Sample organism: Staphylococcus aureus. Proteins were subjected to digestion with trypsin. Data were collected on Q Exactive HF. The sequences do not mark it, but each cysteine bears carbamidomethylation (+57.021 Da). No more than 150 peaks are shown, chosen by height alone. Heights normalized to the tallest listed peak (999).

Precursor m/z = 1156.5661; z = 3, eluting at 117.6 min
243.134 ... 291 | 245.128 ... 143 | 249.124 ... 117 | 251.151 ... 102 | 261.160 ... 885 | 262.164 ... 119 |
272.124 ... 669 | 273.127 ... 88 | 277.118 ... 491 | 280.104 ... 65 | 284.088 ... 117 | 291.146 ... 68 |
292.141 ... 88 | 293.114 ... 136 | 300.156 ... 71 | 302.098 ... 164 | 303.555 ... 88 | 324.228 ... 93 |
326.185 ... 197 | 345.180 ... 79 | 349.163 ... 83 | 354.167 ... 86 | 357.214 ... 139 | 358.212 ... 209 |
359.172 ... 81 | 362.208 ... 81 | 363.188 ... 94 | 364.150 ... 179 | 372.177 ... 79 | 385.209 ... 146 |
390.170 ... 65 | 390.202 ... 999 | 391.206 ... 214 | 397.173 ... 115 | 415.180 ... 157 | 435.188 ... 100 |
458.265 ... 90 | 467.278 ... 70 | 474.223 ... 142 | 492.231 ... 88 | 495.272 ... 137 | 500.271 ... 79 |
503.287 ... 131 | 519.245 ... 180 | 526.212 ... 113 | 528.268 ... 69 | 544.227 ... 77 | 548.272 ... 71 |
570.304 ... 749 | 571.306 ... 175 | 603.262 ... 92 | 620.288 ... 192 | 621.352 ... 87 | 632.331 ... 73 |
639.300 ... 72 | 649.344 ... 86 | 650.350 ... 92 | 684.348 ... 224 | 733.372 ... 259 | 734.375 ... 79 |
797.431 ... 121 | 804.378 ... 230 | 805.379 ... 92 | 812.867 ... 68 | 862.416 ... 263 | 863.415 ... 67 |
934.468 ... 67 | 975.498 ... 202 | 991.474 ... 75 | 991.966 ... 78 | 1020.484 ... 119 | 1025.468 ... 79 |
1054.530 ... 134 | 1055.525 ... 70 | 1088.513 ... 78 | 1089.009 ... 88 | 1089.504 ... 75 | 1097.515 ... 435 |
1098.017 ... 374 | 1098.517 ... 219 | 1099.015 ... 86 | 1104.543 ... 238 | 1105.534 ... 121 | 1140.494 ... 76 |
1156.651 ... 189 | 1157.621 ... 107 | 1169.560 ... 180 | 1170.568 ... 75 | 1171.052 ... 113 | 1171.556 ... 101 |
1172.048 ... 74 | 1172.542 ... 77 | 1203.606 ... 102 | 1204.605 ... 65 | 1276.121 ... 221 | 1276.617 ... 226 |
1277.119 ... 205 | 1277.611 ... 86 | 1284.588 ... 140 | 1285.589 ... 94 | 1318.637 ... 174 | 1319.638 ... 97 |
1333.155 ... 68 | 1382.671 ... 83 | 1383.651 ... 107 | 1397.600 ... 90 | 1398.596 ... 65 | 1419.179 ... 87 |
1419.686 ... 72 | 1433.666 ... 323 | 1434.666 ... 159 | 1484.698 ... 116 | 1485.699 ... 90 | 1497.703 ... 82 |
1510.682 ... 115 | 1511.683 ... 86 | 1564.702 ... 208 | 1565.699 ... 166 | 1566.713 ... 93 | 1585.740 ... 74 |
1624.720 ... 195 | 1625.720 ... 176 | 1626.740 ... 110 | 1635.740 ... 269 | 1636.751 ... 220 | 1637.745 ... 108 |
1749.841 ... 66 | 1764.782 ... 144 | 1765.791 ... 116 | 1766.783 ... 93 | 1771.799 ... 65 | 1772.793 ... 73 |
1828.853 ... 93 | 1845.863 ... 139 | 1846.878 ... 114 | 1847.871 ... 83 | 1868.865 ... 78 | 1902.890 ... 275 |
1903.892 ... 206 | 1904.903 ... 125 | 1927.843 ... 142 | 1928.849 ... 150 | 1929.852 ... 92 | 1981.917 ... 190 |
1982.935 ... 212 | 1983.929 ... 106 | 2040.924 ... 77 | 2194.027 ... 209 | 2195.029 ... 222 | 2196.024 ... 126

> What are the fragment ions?
261.160 [b(2)]; 262.164 [b(2) isotope]; 284.088 [int. EGD-H2O]; 292.141 [int. PGH]; 300.156 [int. LEG]; 302.098 [int. EGD]; 324.228 [int. LPL]; 326.185 [y(3)]; 349.163 [int. PGHG]; 354.167 [int. ELE-H2O]; 358.212 [int. PLF]; 359.172 [int. NPF]; 362.208 [a(3)]; 372.177 [int. ELE]; 390.202 [b(3)]; 391.206 [b(3) isotope]; 415.180 [int. LEGD]; 495.272 [int. PFLH]; 503.287 [b(4)]; 519.245 [int. FELE]; 570.304 [y(5)]; 571.306 [y(5) isotope]; 632.331 [b(5)]; 649.344 [int. PLFPGH]; 684.348 [y(6)]; 797.431 [y(7)]; 804.378 [b(7)]; 805.379 [b(7) isotope]; 1020.484 [y(18) 2+]; 1054.530 [y(9)]; 1055.525 [y(9) isotope]; 1088.513 [y(20)-H2O 2+]; 1089.009 [y(20)-H2O 2+ isotope]; 1089.504 [y(20)-H2O 2+ 2nd isotope]; 1097.515 [y(20) 2+]; 1098.017 [y(20) 2+ isotope]; 1098.517 [y(20) 2+ 2nd isotope]; 1099.015 [y(20) 2+ 3rd isotope]; 1169.560 [y(10)]; 1170.568 [y(10) isotope]; 1171.052 [y(21) 2+]; 1171.556 [y(21) 2+ isotope]; 1172.048 [y(21) 2+ 2nd isotope]; 1172.542 [y(21) 2+ 3rd isotope]; 1276.121 [y(23) 2+]; 1276.617 [y(23) 2+ isotope]; 1277.119 [y(23) 2+ 2nd isotope]; 1277.611 [y(23) 2+ 3rd isotope]; 1284.588 [y(11)]; 1285.589 [y(11) isotope]; 1383.651 [y(12)]; 1484.698 [y(13)]; 1485.699 [y(13) isotope]; 1585.740 [y(14)]; 1828.853 [y(16)-NH3]; 1845.863 [y(16)]; 1846.878 [y(16) isotope]; 1847.871 [y(16) 2nd isotope]; 1902.890 [y(17)]; 1903.892 [y(17) isotope]; 1904.903 [y(17) 2nd isotope]; 2194.027 [y(20)]; 2195.029 [y(20) isotope]; 2196.024 [y(20) 2nd isotope]

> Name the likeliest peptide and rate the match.
1) IFELEGDLPLFPGHGPYTTVDDEQLNPFLHG: 0.99

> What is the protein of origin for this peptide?
MBL fold metallo-hydrolase (D7S40_03775, A0A641AD13), residues 177 to 207 (shared; other genes: 6).

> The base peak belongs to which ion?
It is b(3) at m/z 390.202: the first 3 residues (IFE), charge 1+.

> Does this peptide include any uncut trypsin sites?
Missed cleavages: none.

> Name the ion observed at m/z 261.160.
m/z 261.160 is b(2): the first 2 residues (IF), charge 1+.